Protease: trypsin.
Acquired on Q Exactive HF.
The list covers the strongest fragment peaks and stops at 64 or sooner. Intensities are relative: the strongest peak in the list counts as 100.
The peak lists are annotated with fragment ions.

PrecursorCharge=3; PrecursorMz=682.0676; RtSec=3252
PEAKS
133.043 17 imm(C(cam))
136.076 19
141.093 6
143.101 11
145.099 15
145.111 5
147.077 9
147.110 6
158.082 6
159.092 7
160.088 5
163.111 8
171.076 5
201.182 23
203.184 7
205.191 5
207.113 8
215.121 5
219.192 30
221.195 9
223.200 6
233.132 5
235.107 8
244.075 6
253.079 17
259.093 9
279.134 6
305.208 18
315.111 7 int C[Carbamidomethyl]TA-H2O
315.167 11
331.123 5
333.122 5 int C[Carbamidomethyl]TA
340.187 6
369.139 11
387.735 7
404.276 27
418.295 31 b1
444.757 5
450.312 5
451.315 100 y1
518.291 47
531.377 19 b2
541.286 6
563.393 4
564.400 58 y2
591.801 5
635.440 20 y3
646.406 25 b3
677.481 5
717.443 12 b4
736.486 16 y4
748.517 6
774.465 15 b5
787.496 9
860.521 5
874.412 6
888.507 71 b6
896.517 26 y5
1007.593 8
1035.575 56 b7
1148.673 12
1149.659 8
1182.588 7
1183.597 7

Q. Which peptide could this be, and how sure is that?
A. [iTRAQ8plex]-LIDAGNFIC[Carbamidomethyl]TAIK[iTRAQ8plex] (0.90)

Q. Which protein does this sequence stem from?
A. hydroxymethylglutaryl-CoA lyase (C7M84_002590, A0A423TQI2), residues 108 to 120.

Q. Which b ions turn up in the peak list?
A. b1, b2, b3, b4, b5, b6 and b7.

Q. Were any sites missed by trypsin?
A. No.